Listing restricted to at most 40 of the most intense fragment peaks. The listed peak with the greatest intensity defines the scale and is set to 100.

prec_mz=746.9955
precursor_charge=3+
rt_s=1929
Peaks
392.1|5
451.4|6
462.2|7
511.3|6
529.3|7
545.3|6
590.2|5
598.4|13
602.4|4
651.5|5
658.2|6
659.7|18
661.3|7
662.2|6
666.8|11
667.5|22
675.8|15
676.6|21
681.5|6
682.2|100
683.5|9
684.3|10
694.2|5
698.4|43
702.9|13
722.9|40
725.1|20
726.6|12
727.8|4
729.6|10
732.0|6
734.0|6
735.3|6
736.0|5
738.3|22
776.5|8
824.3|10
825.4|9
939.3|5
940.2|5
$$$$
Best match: [TMTpro]-SHS[Phospho]LPNS[Phospho]LDYAQASER (confidence 85%); or [TMTpro]-S[Phospho]HSLPNS[Phospho]LDYAQASER (confidence 10%)
Molecular formula: C82[13C]7H142N24[15N]2O37P2
Monoisotopic mass: 2237.9680 Da
Share of listed intensity explained: 24%
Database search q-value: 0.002
Precursor neutral mass: 2237.965 Da
Annotation for the first candidate: 392.1 b1 | 462.2 y4 | 529.3 b2 | 545.3 b7-H3PO4 2+ | 590.2 y5 | 598.4 b3-H3PO4 | 659.7 b9-H3PO4 2+ | 661.3 y6 | 666.8 y12-H3PO4 2+ | 667.5 y11 2+ | 776.5 b11-H3PO4 2+ | 824.3 y7 | 939.3 y8

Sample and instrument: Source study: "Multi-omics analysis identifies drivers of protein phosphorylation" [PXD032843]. organism=Mus musculus. Sample conditions: strain: Collaborative Cross strains (mixed in multiplex); material: kidney; treatment: fasted 6 hours; extract: Fe-NTA phosphopeptide enrichment; multiplexed samples: male and female mice of 58 Collaborative Cross strains plus pooled reference. Cleavage enzyme: trypsin. Dissociation method: CID. MS2 resolution: low (0.5 m/z tolerance).